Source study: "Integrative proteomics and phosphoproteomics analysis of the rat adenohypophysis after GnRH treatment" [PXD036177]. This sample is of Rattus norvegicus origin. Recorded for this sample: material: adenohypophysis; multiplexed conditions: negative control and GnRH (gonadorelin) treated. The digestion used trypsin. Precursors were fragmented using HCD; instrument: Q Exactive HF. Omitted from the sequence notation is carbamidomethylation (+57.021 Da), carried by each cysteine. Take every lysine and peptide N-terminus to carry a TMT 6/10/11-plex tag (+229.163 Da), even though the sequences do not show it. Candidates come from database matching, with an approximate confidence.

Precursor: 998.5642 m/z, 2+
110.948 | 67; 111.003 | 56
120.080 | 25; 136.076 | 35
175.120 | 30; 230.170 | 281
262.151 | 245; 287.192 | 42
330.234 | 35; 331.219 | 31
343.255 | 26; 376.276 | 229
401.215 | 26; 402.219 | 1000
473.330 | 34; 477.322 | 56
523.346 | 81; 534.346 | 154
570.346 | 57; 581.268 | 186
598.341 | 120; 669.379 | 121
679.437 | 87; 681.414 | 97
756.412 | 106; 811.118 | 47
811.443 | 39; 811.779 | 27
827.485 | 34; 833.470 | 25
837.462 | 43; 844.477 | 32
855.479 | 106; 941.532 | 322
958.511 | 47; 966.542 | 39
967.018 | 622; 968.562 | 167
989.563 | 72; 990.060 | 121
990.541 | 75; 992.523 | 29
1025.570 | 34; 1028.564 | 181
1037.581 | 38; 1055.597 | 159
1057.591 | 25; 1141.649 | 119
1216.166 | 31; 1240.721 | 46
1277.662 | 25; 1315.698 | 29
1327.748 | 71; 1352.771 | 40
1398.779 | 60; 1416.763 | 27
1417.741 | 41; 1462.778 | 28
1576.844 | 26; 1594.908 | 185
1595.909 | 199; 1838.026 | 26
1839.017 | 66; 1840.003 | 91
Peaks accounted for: 376.276: y1 | 477.322: y2 | 534.346: y3 | 681.414: y4 | 844.477: y5 | 941.532: y6 | 1028.564: y7 | 1141.649: y8 | 1240.721: y9 | 1327.748: y10 | 1398.779: y11 | 1594.908: y13 | 287.192: b1 | 402.219: b2 | 598.341: b4 | 669.379: b5 | 756.412: b6 | 855.479: b7 | 968.562: b8 | 1055.597: b9 | 1462.778: b12 | 837.462: b7-H2O | 1037.581: b9-H2O | 570.346: a4 | 827.485: a7 | 989.563: parent-H2O^2 | 120.080: F immonium | 136.076: Y immonium | 230.170: intact tag | 990.060: parent-H2O^2 iso1 | 1595.909: y13 iso1
Putative peptide: GDPVASVLSPYFGTK - very high, 99%
Modified residues: only the fixed ones; Calculated monoisotopic mass: 1995.1083 Da; Matched intensity: 65%; Residues whose order the peaks leave open: P3-V4